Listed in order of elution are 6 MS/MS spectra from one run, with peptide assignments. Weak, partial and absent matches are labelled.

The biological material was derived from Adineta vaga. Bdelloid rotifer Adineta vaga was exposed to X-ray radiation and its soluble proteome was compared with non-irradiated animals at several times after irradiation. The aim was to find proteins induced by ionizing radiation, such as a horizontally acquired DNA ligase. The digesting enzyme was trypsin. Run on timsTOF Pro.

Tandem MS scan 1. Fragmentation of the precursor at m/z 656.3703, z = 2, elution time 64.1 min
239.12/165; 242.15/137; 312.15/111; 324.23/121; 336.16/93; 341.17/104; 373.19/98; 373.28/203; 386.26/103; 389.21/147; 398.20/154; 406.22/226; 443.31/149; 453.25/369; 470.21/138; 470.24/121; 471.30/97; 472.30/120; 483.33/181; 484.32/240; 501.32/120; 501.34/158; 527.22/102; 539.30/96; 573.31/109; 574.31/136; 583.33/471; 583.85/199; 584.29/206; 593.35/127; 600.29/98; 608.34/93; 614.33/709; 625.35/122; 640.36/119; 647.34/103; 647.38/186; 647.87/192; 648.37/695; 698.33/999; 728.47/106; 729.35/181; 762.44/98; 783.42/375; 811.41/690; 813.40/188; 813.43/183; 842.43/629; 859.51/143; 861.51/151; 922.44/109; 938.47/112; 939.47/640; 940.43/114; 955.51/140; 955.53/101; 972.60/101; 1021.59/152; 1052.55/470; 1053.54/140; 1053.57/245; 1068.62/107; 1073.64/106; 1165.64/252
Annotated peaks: 698.33 = b(6), 811.41 = b(7), 939.47 = b(8), 583.33 = y(10)-18^2, 1052.55 = b(9), 783.42 = a(7), 453.25 = b(4), 1165.64 = b(10), 484.32 = y(4)-17, 584.29 = b(5), 373.28 = y(3), 647.87 = precursor-17^2, 647.38 = precursor-18^2, 483.33 = y(4)-18, 239.12 = b(2)-18, 501.34 = y(4), 859.51 = y(7), 242.15 = IQ internal, 922.44 = b(8)-17, 728.47 = y(6), 972.60 = y(8)
Match: QQT(-18.01)LMNIQLLK 40%

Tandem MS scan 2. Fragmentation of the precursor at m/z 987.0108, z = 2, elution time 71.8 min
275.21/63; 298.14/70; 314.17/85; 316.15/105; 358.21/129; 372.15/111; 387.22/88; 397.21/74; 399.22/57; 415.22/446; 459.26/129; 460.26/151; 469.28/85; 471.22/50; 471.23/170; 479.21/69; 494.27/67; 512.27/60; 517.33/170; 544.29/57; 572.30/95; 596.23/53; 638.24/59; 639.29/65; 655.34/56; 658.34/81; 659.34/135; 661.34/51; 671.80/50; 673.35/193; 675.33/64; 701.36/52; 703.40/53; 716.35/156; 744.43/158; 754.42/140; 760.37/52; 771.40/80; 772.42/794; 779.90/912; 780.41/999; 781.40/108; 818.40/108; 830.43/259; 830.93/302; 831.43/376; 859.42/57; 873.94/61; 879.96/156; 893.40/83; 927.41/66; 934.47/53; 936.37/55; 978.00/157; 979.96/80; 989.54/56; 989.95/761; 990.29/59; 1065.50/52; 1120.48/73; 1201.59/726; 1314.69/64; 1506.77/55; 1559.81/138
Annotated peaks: 780.41 = y(13)^2 13C, 779.90 = y(13)^2, 772.42 = b(7), 1201.59 = y(10), 415.22 = b(4), 831.43 = y(14)^2 13C2, 830.93 = y(14)^2 13C, 830.43 = y(14)^2, 517.33 = y(4), 744.43 = a(7), 978.00 = precursor-18^2, 879.96 = y(15)^2, 754.42 = b(7)-18, 659.34 = b(6), 358.21 = PFL internal, 459.26 = TPFL internal, 316.15 = DVT internal, 387.22 = y(3)-17, 314.17 = b(3), 397.21 = b(4)-18, 298.14 = DVT-18 internal, 1314.69 = y(11), 275.21 = y(2), 512.27 = b(5)
Match: VDVTPFLPS(+27.99)EEDVLEKK 80%

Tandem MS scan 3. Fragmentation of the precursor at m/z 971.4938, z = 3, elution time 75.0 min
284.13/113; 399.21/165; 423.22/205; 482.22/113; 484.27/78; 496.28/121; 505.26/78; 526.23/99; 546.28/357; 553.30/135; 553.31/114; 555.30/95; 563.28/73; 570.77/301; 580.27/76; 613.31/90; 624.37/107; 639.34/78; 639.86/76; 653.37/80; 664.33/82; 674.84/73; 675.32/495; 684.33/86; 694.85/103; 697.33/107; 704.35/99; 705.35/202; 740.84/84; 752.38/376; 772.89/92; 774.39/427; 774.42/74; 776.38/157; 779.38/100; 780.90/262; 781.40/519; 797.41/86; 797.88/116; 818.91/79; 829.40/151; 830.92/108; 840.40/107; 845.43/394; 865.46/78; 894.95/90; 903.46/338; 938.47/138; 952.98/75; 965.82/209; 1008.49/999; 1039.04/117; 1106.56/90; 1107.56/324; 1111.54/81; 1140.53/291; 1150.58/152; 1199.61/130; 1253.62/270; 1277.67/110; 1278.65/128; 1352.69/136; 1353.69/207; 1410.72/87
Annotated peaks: 1008.49 = y(8), 675.32 = y(5), 774.39 = y(6), 845.43 = y(7), 752.38 = y(13)^2, 546.28 = y(4), 903.46 = b(19)^2, 1107.56 = y(9), 570.77 = b(12)^2, 1140.53 = b(12), 1253.62 = b(13), 780.90 = y(14)^2, 965.82 = precursor-17^3, 1353.69 = b(14) 13C, 423.22 = y(7)^2, 705.35 = b(15)^2, 399.21 = y(3), 938.47 = b(10), 1352.69 = b(14), 496.28 = PEGLV internal, 284.13 = GPE internal, 1277.67 = y(11), 694.85 = y(12)-18^2, 894.95 = b(19)-17^2, 684.33 = b(8)-18, 639.34 = y(11)^2, 952.98 = b(20)^2
Match: AANGTTVSHVSDIVGPEGLVYAVEFSHR 90%
Modifications: none
Elemental formula: C128H198N36O42
Precursor mass error: +4.5 ppm
Specificity: one end was not made by the enzyme
Residues the ladder does not order: A1-V10, S11-D12, P16-E17, G18-L19, S26-R28

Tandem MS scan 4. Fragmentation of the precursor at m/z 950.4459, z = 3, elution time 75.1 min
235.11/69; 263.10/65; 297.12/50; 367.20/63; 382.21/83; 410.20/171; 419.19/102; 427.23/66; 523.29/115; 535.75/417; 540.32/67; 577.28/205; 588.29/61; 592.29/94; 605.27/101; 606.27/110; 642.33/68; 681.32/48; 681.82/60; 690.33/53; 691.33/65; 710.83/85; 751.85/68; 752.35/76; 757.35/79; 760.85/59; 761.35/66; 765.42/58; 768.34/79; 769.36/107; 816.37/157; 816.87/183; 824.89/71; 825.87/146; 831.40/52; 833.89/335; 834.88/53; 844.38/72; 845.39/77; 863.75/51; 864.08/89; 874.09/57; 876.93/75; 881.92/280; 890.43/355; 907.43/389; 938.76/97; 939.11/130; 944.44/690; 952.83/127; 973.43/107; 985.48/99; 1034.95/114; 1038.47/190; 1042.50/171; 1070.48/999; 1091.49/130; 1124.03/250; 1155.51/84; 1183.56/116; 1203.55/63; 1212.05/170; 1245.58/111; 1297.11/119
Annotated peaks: 1070.48 = y(9), 944.44 = precursor-18^3, 535.75 = y(9)^2, 890.43 = b(15)^2, 833.89 = b(14)^2, 881.92 = b(15)-17^2, 1038.47 = b(18)-17^2, 410.20 = b(4)-17, 1212.05 = y(20)^2, 1297.11 = y(22)^2, 1183.56 = y(10), 523.29 = b(5)-17, 973.43 = y(8), 769.36 = b(13)^2, 592.29 = y(10)^2, 1155.51 = y(19)^2, 757.35 = y(6), 845.39 = y(7) 13C, 844.38 = y(7), 824.89 = b(14)-18^2, 235.11 = DF-28 internal, 642.33 = y(5), 540.32 = b(5), 761.35 = b(13)-17^2 13C, 427.23 = b(4), 263.10 = DF internal, 1203.55 = y(20)-17^2, 367.20 = y(3), 588.29 = b(10)-18^2, 681.82 = b(11)-17^2, 760.85 = b(13)-17^2, 765.42 = b(7)-17, 690.33 = b(11)^2, 297.12 = b(3)-17, 681.32 = b(11)-18^2
Match: QQGILELC(+57.02)HNWGTELPESDFQGYK 99%
Modifications: carbamidomethylation on C8
Elemental formula: C126H185N33O41S
Precursor mass error: +1.1 ppm
Specificity: one end was not made by the enzyme
Residues the ladder does not order: G3-I4, E6-W11, G12-T13, F20-Q21, G22-K24

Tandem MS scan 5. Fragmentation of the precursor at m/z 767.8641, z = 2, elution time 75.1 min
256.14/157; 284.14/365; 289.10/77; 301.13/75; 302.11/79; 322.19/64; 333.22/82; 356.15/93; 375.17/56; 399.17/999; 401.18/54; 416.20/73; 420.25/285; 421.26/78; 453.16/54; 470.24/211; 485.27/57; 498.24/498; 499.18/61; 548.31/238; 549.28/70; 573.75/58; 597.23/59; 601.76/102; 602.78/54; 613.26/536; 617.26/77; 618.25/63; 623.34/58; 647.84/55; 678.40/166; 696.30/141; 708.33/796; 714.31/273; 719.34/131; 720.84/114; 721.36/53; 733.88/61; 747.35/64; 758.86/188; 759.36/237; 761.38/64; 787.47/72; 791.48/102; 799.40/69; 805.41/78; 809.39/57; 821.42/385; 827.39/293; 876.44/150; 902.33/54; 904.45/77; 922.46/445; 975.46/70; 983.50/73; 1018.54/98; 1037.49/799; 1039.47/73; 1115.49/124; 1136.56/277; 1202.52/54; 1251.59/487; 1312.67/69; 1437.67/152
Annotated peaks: 399.17 = b(3), 1037.49 = y(9), 708.33 = y(6), 613.26 = b(5), 498.24 = b(4), 1251.59 = y(11), 922.46 = y(8), 821.42 = y(7), 284.14 = b(2), 827.39 = b(7), 420.25 = y(4), 1136.56 = y(10), 714.31 = b(6), 548.31 = y(5), 759.36 = precursor-17^2, 470.24 = a(4), 758.86 = precursor-18^2, 256.14 = a(2), 1437.67 = y(12), 696.30 = b(6)-18, 719.34 = y(12)^2, 1115.49 = b(9), 333.22 = y(3), 302.11 = WD internal, 904.45 = y(8)-18, 289.10 = C(+57.02)Q internal, 799.40 = a(7), 809.39 = b(7)-18, 1202.52 = b(10)
Match: PWDVDTIC(+57.02)QSVSK 99%
Modifications: carbamidomethylation on C8
Elemental formula: C66H103N17O23S
Precursor mass error: +0.2 ppm
Specificity: one end was not made by the enzyme
Residues the ladder does not order: V11-K13

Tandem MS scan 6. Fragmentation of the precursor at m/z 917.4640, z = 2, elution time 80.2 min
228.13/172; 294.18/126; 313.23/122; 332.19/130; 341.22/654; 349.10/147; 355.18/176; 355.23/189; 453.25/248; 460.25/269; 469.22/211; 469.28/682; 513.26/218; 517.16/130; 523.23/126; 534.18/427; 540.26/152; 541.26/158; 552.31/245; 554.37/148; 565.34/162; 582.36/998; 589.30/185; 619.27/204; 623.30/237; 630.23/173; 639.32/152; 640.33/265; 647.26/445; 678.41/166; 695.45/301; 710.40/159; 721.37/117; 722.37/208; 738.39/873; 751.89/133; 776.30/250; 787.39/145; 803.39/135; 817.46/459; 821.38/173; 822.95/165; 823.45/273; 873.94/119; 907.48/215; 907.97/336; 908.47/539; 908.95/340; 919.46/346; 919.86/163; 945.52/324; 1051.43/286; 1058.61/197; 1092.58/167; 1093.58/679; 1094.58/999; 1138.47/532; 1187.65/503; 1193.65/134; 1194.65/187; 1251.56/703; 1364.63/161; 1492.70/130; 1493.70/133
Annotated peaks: 1187.65 = y(10), 817.46 = y(7), 647.26 = b(6), 534.18 = b(5), 908.95 = precursor-17^2, 945.52 = y(8), 776.30 = b(7), 619.27 = a(6), 1058.61 = y(9), 630.23 = b(6)-17, 349.10 = b(3), 517.16 = b(5)-17
Match: C(+57.02)MGNAIEIQESLDLLK 90%
Modifications: carbamidomethylation on C1
Elemental formula: C77H132N20O27S2
Precursor mass error: +6.7 ppm
Specificity: one end was not made by the enzyme
Residues the ladder does not order: C1-G3, N4-A5, E10-K16